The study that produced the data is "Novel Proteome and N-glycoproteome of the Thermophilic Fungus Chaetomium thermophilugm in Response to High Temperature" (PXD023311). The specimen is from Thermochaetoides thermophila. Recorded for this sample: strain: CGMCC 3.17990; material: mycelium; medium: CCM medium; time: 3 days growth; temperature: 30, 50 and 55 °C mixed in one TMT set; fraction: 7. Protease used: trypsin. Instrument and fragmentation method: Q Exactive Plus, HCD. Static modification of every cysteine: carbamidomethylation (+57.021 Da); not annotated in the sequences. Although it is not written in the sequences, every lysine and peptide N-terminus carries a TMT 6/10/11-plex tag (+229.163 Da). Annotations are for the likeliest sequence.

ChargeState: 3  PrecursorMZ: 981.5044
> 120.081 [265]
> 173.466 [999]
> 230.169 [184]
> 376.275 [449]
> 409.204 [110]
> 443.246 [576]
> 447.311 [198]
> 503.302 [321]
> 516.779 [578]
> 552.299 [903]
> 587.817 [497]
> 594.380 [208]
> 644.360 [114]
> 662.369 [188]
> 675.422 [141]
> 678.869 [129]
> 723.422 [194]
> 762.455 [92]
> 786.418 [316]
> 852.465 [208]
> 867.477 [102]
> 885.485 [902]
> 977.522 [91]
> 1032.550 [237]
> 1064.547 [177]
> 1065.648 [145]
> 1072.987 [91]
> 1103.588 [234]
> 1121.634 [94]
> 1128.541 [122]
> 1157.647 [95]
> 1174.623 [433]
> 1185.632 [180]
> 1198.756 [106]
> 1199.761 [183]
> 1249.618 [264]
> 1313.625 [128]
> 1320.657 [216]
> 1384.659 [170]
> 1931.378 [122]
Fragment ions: 885.485: b7, 376.275: y1, 1174.623: b10, 503.302: b3, 786.418: b6, 120.081: imm. F, 1249.618: y9-CH4SO, 1032.550: b8, 1103.588: b9, 1320.657: y10-CH4SO, 852.465: y5, 594.380: y3, 447.311: y2, 723.422: y4, 230.169: tag ion, 1064.547: y7-CH4SO, 1384.659: y10, 1313.625: y9, 1128.541: y7, 867.477: b7-H2O
Best candidate: SSVPEGVFAAISALANAM[Oxidation]EEEFAK 90%
PTMs: oxidation on M18
Calculated mass: 2941.5149 Da
Mass error: -8.0 ppm
Share of listed intensity explained: 50%
Bonds covered: 14 of 23
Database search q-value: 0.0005
Protein's organism: Chaetomium thermophilum
Order not shown by the fragments: S1-V3, P4-G6, I11-L14, N16-A17, M18-E19